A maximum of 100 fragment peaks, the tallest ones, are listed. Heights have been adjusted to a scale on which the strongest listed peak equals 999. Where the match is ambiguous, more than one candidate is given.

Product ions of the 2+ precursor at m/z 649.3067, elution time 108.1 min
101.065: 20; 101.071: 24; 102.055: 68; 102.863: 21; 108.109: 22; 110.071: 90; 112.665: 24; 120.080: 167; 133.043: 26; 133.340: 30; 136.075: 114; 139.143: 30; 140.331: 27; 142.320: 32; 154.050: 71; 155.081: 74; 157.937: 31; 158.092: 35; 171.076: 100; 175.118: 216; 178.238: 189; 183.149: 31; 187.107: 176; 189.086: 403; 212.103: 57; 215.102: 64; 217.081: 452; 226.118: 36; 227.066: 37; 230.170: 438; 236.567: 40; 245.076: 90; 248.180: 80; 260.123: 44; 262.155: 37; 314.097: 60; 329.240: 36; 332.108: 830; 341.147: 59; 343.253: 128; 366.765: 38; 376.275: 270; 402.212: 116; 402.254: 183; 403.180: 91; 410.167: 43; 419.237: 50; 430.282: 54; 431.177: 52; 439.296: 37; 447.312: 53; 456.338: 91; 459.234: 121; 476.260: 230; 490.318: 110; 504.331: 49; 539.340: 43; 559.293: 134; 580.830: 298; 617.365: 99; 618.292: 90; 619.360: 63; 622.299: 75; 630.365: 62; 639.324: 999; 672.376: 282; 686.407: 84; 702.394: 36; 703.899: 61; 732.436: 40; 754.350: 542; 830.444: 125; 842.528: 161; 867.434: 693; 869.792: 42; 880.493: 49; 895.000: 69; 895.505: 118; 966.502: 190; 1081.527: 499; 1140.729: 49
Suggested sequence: SEDVLDYGPFR [99%]
Mods: none | Molecular formula: C58H84N14O20 | Calculated monoisotopic mass: 1296.5986 Da | Precursor mass error: +0.2 ppm | Share of listed intensity explained: 59% | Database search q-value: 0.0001 | Protein: Dolichyl-diphosphooligosaccharide--protein glycosyltransferase subunit 1 (RPN1, A0ABI7X044) | Taxon: Felis catus | Measured neutral mass: 1296.599 Da | Order not shown by the fragments: S1-E2, P9-F10
Interpreted peaks: 102.055 is E immonium; 120.080 is F immonium; 136.075 is Y immonium; 155.081 is internal-GP; 158.092 is y1-NH3; 175.118 is y1; 187.107 is internal-DV-CO; 189.086 is a2; 215.102 is internal-DV; 217.081 is b2; 227.066 is internal-ED-H2O; 245.076 is internal-ED; 314.097 is b3-H2O; 332.108 is b3; 402.212 is y3-NH3; 403.180 is a4; 419.237 is y3; 431.177 is b4; 459.234 is y4-NH3; 476.260 is y4; 622.299 is y5-NH3; 639.324 is y5; 754.350 is y6; 867.434 is y7; 966.502 is y8; 1081.527 is y9

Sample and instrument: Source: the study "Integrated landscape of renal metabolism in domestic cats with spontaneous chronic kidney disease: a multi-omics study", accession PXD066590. The origin of the sample is Felis catus. Experimental condition: material: kidney cortex. Proteolytic enzyme: trypsin. The mass spectrometer used for acquisition was Orbitrap Fusion Lumos.